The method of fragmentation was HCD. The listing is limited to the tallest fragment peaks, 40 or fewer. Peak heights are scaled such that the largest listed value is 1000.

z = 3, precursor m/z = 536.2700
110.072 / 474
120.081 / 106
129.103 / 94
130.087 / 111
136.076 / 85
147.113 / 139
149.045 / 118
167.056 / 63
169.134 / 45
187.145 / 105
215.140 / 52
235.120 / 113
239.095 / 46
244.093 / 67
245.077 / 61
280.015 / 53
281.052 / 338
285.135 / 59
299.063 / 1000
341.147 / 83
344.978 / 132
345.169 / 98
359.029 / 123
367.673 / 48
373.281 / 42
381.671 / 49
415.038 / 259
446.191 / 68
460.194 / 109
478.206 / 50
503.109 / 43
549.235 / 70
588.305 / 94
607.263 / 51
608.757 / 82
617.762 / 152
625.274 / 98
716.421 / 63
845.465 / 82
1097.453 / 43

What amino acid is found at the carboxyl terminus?
That is lysine (K).

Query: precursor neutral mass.
With 1.00728 as the proton mass, (m/z − 1.00728) × 3 = 1605.788 Da.

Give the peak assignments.
| m/z | ion |
|---|---|
| 147.113 | y1+ +K |
| 373.281 | y3+ +LI |
| 187.145 | y3++ |
| 716.421 | y6+ +VED |
| 845.465 | y7+ +E |
| 235.120 | b2+ +HP |
| 478.206 | b4+ +QD |
| 625.274 | b5+ +F |
| 381.671 | b6++ +H |
| 446.191 | b7++ +E |
| 617.762 | b10++ +VED |
| 129.103 | y1-H2O+ |
| 130.087 | y1-NH3+ |
| 345.169 | b3-H2O+ |
| 460.194 | b4-H2O+ |
| 607.263 | b5-H2O+ |
| 608.757 | b10-H2O++ |
| 244.093 | internal QD |
| 245.077 | internal ED |
| 285.135 | internal FH |
| 341.147 | internal PQD |
| 110.072 | imm. H |
| 120.081 | imm. F |

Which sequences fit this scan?
#1 HPQDFHEVEDLIK | firm

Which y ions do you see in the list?
y1, y3, y6 and y7.